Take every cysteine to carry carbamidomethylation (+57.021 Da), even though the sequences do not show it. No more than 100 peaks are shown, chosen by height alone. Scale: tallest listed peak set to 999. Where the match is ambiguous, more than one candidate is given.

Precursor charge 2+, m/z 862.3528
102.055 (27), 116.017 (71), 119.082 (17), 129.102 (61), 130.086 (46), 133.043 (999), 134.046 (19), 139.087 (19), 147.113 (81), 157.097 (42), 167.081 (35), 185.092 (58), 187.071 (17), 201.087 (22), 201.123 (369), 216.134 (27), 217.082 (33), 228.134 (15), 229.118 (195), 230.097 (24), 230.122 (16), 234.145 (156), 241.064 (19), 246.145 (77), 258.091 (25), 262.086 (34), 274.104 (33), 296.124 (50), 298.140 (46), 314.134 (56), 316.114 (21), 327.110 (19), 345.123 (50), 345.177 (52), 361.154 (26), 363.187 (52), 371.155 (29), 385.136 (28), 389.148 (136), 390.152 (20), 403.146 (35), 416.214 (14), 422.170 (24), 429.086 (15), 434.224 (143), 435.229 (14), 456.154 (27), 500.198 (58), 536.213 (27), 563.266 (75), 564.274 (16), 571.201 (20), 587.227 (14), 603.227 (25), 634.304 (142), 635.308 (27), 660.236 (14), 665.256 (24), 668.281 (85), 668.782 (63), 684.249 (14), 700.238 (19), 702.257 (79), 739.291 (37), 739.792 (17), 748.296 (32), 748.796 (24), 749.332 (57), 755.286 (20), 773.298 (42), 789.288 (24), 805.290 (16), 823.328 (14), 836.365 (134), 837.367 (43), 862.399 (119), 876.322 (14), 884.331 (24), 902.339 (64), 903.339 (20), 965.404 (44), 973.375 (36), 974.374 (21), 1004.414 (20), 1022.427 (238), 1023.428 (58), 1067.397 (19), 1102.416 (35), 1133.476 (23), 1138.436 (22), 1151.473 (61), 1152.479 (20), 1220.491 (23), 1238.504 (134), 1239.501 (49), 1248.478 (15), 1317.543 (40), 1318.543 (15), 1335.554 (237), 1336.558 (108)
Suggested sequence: DLCPSEGESDAEAESK
P(correct): 99%
Modified residues: only the fixed ones; Elemental formula: C67H106N18O33S; Theoretical neutral mass: 1722.6890 Da; Precursor mass error: +1.2 ppm
Peaks accounted for: 102.06 [Imm-E] | 129.10 [y1-H2O] | 130.09 [y1-NH3] | 133.04 [Imm-C(cam)] | 134.05 [Imm-C(cam) isotope] | 147.11 [y1] | 157.10 [PS-CO internal] | 167.08 [PS-H2O internal] | 185.09 [PS internal] | 187.07 [EG internal] | 201.09 [AE internal] | 201.12 [a2] | 216.13 [y2-H2O] | 217.08 [SE internal] | 229.12 [b2] | 230.10 [CP-CO internal] | 230.12 [b2 isotope] | 234.15 [y2] | 258.09 [CP internal] | 274.10 [SEG internal] | 296.12 [PSE-H2O internal] | 314.13 [PSE internal] | 316.11 [EGE internal] | 327.11 [CPS-H2O internal] | 345.12 [CPS internal] | 345.18 [y3-H2O] | 361.15 [a3] | 363.19 [y3] | 371.16 [PSEG internal] | 389.15 [b3] | 390.15 [b3 isotope] | 403.15 [SEGE internal] | 416.21 [y4-H2O] | 434.22 [y4] | 435.23 [y4 isotope] | 500.20 [PSEGE internal] | 563.27 [y5] | 564.27 [y5 isotope] | 587.23 [PSEGES internal] | 634.30 [y6] | 635.31 [y6 isotope] | 668.28 [y13++] | 668.78 [y13++ isotope] | 739.29 [y14-H2O++] | 739.79 [y14-H2O++ isotope] | 748.30 [y14++] | 748.80 [y14++ isotope] | 749.33 [y7] | 836.37 [y8] | 837.37 [y8 isotope] | 965.40 [y9] | 1004.41 [y10-H2O] | 1022.43 [y10] | 1023.43 [y10 isotope] | 1151.47 [y11] | 1152.48 [y11 isotope] | 1220.49 [y12-H2O] | 1238.50 [y12] | 1239.50 [y12 isotope] | 1317.54 [y13-H2O] | 1318.54 [y13-H2O isotope] | 1335.55 [y13] | 1336.56 [y13 isotope]

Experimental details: The sample was obtained from Homo sapiens. The proteins underwent trypsin digestion. The method of fragmentation was HCD.